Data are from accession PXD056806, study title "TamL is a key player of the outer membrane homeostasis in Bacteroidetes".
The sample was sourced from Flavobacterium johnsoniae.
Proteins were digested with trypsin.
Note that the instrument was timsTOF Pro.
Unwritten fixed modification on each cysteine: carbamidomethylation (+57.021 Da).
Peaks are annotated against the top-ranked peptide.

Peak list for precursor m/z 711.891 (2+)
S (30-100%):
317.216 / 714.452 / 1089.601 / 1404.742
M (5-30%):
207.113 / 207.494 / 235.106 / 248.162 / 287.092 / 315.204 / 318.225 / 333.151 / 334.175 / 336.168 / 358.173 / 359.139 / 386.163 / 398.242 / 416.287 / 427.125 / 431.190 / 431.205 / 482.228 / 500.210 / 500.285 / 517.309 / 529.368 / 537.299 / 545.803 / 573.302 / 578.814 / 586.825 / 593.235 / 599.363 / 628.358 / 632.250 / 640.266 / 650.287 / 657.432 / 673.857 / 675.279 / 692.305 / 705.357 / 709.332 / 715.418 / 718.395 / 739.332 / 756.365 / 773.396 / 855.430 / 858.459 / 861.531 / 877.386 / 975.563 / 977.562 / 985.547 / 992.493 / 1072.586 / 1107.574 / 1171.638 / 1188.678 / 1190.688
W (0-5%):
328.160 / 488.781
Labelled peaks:
- 207.113: a2
- 235.106: b2
- 317.216: y3
- 328.160: internal VNN
- 334.175: b3
- 398.242: internal GQIV
- 416.287: y4
- 431.190: b4-NH3
- 529.368: y5
- 657.432: y6
- 692.305: b6-NH3
- 709.332: b6
- 714.452: y7
- 861.531: y8
- 877.386: b8-NH3
- 975.563: y9
- 1072.586: y10-NH3
- 1089.601: y10
- 1171.638: y11-NH3
- 1188.678: y11
Possible peptides:
  SFVNNFGQIVLGK (confident, 99%)
PTMs: none | Explained intensity: 56% | Bonds covered: 9 of 12 | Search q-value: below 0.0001 | From protein: SusC-like TonB-dependent receptor (Fjoh_2020, A5FIC3) | Organism: Flavobacterium johnsoniae | Residues the ladder does not order: S1-F2, L11-K13